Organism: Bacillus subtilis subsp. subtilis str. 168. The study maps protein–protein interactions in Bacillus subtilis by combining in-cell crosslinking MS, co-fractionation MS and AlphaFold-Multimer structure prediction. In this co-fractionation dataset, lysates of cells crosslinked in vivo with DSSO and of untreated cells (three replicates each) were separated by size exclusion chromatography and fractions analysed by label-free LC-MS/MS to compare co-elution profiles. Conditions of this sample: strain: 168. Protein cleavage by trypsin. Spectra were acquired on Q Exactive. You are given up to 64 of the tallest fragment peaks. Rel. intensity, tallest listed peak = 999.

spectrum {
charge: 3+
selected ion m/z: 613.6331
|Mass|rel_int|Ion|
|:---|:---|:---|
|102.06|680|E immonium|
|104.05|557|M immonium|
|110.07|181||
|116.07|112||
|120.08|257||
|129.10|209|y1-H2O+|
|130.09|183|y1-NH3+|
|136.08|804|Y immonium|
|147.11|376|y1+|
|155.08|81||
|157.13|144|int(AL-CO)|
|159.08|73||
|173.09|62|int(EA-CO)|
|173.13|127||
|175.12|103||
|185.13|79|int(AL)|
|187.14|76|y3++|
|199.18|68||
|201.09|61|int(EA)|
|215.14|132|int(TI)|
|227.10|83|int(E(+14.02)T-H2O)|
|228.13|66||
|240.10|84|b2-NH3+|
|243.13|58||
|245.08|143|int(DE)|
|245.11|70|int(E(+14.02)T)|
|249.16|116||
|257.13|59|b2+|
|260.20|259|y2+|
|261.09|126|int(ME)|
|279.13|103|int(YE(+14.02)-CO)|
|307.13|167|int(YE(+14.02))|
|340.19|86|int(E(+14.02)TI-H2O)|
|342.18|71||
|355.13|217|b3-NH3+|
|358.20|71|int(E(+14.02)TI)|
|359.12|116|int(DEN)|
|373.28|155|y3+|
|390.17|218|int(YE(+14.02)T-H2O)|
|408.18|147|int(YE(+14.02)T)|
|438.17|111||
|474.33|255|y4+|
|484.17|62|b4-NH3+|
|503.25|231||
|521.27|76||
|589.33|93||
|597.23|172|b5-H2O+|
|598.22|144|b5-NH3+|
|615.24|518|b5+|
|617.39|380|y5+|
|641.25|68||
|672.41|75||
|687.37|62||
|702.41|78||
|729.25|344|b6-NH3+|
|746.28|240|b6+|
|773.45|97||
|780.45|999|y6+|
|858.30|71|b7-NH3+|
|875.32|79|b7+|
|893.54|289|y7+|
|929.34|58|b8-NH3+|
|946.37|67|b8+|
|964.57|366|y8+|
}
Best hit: QQDENMEALYE(+14.02)TIIK 90%
Precursor error: +0.4 ppm; Explained intensity: 81%; Bond coverage: 11 of 14; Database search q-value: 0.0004; Protein: Large ribosomal subunit assembly factor BipA (bipA, O07631); Residues the ladder does not order: D3-N5